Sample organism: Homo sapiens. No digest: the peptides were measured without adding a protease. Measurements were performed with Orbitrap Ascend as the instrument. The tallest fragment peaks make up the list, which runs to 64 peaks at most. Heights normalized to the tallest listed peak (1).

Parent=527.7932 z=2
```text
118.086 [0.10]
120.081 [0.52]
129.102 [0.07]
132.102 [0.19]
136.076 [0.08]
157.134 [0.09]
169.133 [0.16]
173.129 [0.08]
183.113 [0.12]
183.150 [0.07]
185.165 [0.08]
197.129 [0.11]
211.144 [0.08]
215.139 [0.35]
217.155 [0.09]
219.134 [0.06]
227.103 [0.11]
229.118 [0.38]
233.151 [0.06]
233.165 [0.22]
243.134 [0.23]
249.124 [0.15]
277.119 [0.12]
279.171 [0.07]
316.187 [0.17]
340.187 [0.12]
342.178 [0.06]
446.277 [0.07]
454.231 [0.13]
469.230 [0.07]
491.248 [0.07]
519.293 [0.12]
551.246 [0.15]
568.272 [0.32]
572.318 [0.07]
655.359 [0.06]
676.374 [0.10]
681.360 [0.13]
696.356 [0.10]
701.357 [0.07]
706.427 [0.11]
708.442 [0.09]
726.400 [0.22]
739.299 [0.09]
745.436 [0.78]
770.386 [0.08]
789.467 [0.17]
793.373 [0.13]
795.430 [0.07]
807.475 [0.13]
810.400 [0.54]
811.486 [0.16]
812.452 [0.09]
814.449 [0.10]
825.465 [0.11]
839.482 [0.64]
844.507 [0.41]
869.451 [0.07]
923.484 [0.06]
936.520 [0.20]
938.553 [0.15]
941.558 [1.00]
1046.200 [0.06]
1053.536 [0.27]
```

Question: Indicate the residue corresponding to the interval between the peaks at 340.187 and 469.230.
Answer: The spacing comes out at 129.043. That corresponds to glutamate (E), residue mass 129.043.

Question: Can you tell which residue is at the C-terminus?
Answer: Leucine or isoleucine, symbol L/I.

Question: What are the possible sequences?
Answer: IEPELNNLI
ID confidence: 99%
Could also be: nothing close

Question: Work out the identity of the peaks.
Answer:
* 132.102 = y1
* 215.139 = a2
* 243.134 = b2
* 340.187 = b3
* 469.230 = b4
* 696.356 = b6
* 793.373 = b7-NH3
* 795.430 = y7-NH3
* 810.400 = b7
* 812.452 = y7
* 923.484 = b8
Probable co-eluting peptide: FLKGFLTEV, charge 2, m/z 527.30; its peaks: y1 118.086, b4 446.277, b6 706.427, b7 807.475, b8 936.520